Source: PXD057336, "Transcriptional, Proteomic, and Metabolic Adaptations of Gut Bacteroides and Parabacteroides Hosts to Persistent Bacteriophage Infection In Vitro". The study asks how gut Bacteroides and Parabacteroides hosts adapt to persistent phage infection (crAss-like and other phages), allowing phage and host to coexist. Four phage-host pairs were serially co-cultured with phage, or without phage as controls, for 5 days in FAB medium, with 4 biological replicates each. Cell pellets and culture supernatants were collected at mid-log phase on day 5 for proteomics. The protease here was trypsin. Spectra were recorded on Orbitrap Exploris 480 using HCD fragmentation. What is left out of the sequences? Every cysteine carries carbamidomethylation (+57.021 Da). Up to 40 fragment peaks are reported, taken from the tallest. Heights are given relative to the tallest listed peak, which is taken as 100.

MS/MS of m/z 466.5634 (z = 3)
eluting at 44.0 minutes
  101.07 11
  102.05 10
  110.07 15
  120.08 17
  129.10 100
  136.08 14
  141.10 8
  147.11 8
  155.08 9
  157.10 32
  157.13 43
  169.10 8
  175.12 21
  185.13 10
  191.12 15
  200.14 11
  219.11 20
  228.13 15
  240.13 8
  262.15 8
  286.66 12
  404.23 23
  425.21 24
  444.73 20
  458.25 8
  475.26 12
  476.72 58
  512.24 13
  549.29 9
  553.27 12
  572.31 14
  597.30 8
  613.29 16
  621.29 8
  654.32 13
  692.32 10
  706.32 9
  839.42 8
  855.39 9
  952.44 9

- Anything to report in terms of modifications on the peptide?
  Yes, the peptide has oxidation on M11.

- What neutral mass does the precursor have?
  1396.668 Da [(m/z − 1.00728) × 3].

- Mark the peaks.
  129.10 -> a2 | 476.72 -> y9(2+) | 157.10 -> b2 | 175.12 -> y1 | 444.73 -> y9-CH4SO(2+) | 219.11 -> internal AF | 120.08 -> Imm-F | 613.29 -> y5 | 191.12 -> internal AF-CO | 228.13 -> b3 | 110.07 -> Imm-H | 512.24 -> y10(2+) | 200.14 -> a3 | 952.44 -> y9 | 549.29 -> y5-CH4SO | 155.08 -> internal PG | 855.39 -> y8 | 141.10 -> internal AP-CO | 169.10 -> internal AP

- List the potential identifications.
  GVAFAPGANPM[Oxidation]HGR
Assignment confidence: 99%

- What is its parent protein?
  Formate acetyltransferase (BT_4738, Q89YJ3, Bacteroides thetaiotaomicron), residues 614 to 627 (other genes whose proteins hold it: 3).

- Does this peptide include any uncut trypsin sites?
  The peptide contains none.

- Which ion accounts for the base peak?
  The peak at m/z 129.10 is the ion a2, which here means the first 2 residues (GV), charge 1+, minus CO.